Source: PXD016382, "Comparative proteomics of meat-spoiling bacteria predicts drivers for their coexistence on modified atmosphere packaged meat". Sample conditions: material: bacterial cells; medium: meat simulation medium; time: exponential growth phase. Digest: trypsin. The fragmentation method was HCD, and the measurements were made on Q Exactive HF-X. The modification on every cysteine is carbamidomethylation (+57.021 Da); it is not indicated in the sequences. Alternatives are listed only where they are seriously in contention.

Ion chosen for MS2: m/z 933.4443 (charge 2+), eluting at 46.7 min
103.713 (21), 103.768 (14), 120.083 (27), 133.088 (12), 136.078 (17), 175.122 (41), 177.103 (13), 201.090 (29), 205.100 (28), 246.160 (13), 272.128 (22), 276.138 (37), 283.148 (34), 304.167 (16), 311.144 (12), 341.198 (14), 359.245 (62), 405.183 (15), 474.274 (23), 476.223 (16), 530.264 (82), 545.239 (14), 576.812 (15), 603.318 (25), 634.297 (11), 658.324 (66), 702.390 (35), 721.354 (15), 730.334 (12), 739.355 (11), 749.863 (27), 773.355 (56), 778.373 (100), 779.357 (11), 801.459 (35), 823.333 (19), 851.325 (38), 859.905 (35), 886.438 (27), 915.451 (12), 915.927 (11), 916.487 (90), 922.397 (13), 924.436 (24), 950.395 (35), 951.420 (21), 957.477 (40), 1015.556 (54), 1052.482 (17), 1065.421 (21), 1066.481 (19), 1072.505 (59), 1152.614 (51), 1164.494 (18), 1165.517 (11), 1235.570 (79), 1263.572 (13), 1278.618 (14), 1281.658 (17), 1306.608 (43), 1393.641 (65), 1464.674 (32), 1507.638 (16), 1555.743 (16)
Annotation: 175.122: y1 | 246.160: y2 | 359.245: y3 | 474.274: y4 | 603.318: y5 | 702.390: y6 | 801.459: y7 | 916.487: y8 | 1015.556: y9 | 1152.614: y10 | 576.812: y10(2+) | 1281.658: y11 | 721.354: y12(2+) | 749.863: y13(2+) | 1555.743: y14 | 778.373: y14(2+) | 859.905: y15(2+) | 311.144: b2 | 851.325: b7 | 950.395: b8 | 1065.421: b9 | 1164.494: b10 | 1263.572: b11 | 1507.638: b13 | 283.148: a2 | 823.333: a7 | 922.397: a8 | 1235.570: a11 | 924.436: precursor-18(2+) | 120.083: imm. F | 136.078: imm. Y
Proposed sequence: FYGGCEHVDVVEDIAR (prob. 99%)
Modified residues: only the fixed ones | Calculated mass: 1864.8414 Da | Precursor mass error: +17.5 ppm | Intensity explained: 54% | Bonds covered: 15 of 15 | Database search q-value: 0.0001 | Protein: Serine hydroxymethyltransferase (glyA, A0A1D2KDI9) | Protein positions: 60-75 | Protein's organism: Brochothrix thermosphacta | Precursor neutral mass: 1864.874 Da